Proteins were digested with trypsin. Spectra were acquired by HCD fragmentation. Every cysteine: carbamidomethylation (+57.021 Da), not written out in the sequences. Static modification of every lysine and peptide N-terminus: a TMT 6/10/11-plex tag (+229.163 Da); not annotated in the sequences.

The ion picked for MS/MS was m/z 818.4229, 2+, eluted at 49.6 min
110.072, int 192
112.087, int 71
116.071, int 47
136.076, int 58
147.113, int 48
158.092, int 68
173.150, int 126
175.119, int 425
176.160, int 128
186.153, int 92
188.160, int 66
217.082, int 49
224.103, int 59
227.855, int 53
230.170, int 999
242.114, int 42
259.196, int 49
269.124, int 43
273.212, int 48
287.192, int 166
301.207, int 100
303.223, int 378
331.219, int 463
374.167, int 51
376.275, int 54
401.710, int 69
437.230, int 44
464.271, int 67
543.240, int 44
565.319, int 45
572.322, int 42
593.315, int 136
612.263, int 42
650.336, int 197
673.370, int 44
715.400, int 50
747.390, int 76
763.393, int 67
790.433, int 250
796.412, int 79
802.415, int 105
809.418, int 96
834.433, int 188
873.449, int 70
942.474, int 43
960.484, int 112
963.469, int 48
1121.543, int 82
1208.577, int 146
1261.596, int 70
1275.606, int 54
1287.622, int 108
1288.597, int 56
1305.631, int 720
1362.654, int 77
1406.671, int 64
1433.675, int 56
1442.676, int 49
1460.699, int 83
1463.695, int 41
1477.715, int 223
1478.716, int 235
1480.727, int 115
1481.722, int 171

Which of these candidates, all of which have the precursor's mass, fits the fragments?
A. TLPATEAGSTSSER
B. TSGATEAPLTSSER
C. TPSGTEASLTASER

Final answer: C, TPSGTEASLTASER.

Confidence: 99%
Explained peaks: immonium R-NH3 = 112.09, y1-NH3 = 158.09, y1 = 175.12, int SE = 217.08, int PSG-H2O = 224.10, intact tag = 230.17, int PSG = 242.11, a1 = 303.22, b1 = 331.22, y3-NH3 = 374.17, int PSGTEA = 543.24, b4 = 572.32, b5 = 673.37, y7 = 763.39, b6 = 802.42, precursor-H2O++ = 809.42, y8 = 834.43, b7 = 873.45, b8-H2O = 942.47, b8 = 960.48, y9 = 963.47, y11 = 1121.54, y12 = 1208.58, y13-H2O = 1287.62, y13-NH3 = 1288.60, y13 = 1305.63